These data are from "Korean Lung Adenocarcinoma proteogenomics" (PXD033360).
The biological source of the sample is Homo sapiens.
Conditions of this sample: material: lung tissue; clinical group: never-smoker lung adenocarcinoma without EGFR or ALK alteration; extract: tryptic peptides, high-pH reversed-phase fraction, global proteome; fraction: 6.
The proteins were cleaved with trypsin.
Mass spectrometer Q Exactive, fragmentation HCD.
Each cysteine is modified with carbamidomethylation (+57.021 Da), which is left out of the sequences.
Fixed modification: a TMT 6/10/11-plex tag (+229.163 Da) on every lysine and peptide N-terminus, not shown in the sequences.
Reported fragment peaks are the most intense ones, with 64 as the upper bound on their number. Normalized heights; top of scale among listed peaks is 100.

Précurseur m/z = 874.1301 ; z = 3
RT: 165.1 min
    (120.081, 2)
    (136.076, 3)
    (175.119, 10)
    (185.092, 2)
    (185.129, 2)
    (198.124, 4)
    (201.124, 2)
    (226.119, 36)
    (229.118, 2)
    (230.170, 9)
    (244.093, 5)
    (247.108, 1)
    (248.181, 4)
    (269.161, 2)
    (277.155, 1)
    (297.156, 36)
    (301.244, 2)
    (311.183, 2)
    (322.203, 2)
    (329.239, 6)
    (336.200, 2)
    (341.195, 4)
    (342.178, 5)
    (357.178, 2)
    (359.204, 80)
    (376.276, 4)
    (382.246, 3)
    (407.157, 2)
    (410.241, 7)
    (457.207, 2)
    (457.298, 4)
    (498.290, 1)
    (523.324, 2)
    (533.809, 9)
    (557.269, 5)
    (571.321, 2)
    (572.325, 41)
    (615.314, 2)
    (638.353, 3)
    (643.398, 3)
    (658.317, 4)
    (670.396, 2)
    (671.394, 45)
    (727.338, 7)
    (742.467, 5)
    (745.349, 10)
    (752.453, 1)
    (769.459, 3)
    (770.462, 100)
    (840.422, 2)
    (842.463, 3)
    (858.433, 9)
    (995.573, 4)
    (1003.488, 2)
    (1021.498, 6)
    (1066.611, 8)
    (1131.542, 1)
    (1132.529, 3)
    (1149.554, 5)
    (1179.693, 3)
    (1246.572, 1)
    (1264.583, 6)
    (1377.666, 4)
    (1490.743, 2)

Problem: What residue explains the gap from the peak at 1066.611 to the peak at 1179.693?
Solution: The two peaks differ by 113.082; this matches leucine or isoleucine (L/I), residue mass 113.084.

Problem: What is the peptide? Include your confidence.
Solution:
- VQDVVPQALLDQYLSM[Oxidation]TDPSR (prob. 0.90)

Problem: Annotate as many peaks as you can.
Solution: [(770.462, "b_5"), (359.204, "y_3"), (671.394, "b_4"), (572.325, "b_3"), (226.119, "int(PQ)"), (297.156, "int(PQA)"), (175.119, "y_1"), (745.349, "y_7-CH4SO"), (230.170, "cleaved tag"), (858.433, "y_8-CH4SO"), (1066.611, "b_8"), (410.241, "int(PQAL)"), (1264.583, "y_11-CH4SO"), (329.239, "b_1"), (1021.498, "y_9-CH4SO"), (557.269, "y_5-H2O"), (742.467, "a_5"), (1149.554, "y_10-CH4SO"), (244.093, "int(QD)"), (342.178, "y_3-NH3"), (198.124, "int(PQ-CO)"), (341.195, "y_3-H2O"), (1377.666, "y_12-CH4SO"), (658.317, "y_6-CH4SO"), (995.573, "b_7"), (457.298, "b_2"), (1179.693, "b_9"), (136.076, "Y immonium"), (638.353, "int(PQALLD)"), (643.398, "a_4"), (357.178, "int(LDQ)"), (1490.743, "y_13-CH4SO"), (301.244, "a_1"), (229.118, "int(LD)"), (457.207, "y_4-NH3"), (407.157, "int(DQY)"), (201.124, "int(LS)"), (185.129, "int(AL)"), (185.092, "int(PS)"), (523.324, "int(PQALL)"), (277.155, "int(YL)"), (752.453, "b_5-H2O")]

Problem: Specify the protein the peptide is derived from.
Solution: Serine/threonine-protein phosphatase 4 regulatory subunit 1 (PPP4R1, Q8TF05), residues 613 to 633.

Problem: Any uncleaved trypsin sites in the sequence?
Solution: None.

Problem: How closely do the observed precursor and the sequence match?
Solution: The error is +10.2 ppm, given a calculated m/z of 874.1212.

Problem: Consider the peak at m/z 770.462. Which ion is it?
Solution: The peak at m/z 770.462 is b_5: the first 5 residues (VQDVV), charge 1+.